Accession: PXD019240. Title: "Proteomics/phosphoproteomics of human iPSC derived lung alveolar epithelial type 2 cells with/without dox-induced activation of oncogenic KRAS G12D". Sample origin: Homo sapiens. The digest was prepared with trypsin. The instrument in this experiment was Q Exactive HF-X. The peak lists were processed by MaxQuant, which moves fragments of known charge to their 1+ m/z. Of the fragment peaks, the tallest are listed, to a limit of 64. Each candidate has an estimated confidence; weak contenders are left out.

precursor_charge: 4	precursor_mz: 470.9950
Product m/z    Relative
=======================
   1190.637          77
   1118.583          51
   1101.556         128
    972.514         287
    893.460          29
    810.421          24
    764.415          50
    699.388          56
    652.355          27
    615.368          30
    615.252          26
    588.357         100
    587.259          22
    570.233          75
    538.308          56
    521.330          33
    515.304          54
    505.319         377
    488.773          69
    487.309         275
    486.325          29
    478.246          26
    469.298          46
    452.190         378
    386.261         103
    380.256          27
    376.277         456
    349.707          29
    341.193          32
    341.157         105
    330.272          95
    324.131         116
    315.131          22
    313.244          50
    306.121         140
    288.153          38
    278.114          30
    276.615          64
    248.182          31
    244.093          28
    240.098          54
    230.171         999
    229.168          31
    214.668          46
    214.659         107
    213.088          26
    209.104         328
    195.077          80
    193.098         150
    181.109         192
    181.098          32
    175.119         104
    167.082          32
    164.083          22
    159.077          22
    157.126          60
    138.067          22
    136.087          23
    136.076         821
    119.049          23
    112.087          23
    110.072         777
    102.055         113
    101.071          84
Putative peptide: HADQYK(tmt)EQM(ox)EK(tmt) (very strong, 99%)
PTMs: a TMT 6/10/11-plex tag on K6, oxidation on M9 and a TMT 6/10/11-plex tag on K11; Elemental formula: C75[13C]8H131N19[15N]2O26S; Matched intensity: 74%; Backbone bonds with an ion: 9 of 10; Protein's organism: Homo sapiens; Precursor neutral mass: 1879.951 Da
Fragment ions: whole tag at 230.171; imm(Y) at 136.076; imm(H) at 110.072; y1+ at 376.277; b4+ at 452.190; y2+ at 505.319; b2+ at 209.104; b6+ at 972.514; y2-H2O+ at 487.309; a2+ at 181.109; b3-H2O+ at 306.121; b7+ at 1101.556; b3+ at 324.131; imm(E) at 102.055; y3-CH4SO+ at 588.357; imm(Q) at 101.071; int(DQYK(tmt)) at 764.415; int(YK(tmt)) at 521.330; int(K(tmt)EQ) at 615.368; int(DQ) at 244.093; y3+ at 652.355; b6-NH3++ at 478.246; b5+ at 615.252; int(ADQ) at 315.131; a5+ at 587.259